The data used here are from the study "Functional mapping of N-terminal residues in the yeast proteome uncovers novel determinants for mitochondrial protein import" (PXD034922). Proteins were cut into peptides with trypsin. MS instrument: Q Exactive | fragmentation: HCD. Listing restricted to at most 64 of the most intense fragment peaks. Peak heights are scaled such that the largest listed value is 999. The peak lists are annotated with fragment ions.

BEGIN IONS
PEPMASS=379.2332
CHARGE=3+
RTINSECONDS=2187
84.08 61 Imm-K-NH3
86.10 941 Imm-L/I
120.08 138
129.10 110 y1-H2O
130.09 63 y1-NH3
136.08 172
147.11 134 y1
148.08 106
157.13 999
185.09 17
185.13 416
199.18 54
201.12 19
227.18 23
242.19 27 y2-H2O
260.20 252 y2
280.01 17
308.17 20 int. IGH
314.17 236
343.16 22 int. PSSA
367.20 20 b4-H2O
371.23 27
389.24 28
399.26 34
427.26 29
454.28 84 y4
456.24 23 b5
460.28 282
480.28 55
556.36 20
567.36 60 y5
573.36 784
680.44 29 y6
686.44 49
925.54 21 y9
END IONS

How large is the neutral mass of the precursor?
1134.678 Da, the result of (m/z minus 1.00728) times 3.

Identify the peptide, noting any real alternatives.
LPSSALIGHLK
Estimated probability: 0.99